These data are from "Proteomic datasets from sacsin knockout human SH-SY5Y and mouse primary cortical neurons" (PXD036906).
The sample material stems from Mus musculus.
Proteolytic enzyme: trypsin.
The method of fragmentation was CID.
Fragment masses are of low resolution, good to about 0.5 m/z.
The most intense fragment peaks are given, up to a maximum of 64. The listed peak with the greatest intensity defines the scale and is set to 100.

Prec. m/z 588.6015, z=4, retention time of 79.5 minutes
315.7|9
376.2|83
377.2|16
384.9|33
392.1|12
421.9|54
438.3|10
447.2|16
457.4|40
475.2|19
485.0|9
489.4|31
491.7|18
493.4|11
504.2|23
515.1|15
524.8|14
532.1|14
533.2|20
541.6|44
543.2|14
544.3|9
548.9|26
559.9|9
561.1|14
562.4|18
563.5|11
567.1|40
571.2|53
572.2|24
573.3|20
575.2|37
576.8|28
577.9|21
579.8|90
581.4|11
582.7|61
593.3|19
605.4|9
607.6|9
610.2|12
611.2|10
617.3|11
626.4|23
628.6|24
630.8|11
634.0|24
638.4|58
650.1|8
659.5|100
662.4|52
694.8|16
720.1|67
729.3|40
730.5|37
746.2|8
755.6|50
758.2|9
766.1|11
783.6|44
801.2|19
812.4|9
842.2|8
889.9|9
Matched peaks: 376.2 y1, 384.9 y5++, 475.2 y2, 543.2 b9++, 605.4 y9++, 628.6 b11++, 634.0 y10++, 662.4 y11++, 720.1 y12++, 729.3 b5, 755.6 y13++, 783.6 b14-H2O++
Proposed peptides:
  [TMT6plex]-FGVPVIADGGIQTVGHVVK[TMT6plex]	0.99
Modifications: a TMT 6/10/11-plex tag on the N-terminus and a TMT 6/10/11-plex tag on K19
Formula: C103[13C]8H181N25[15N]2O28
Theoretical neutral mass: 2350.3778 Da
Intensity explained: 27%
Bond coverage: 10 of 18
Species: Mus musculus
Precursor neutral mass: 2350.377 Da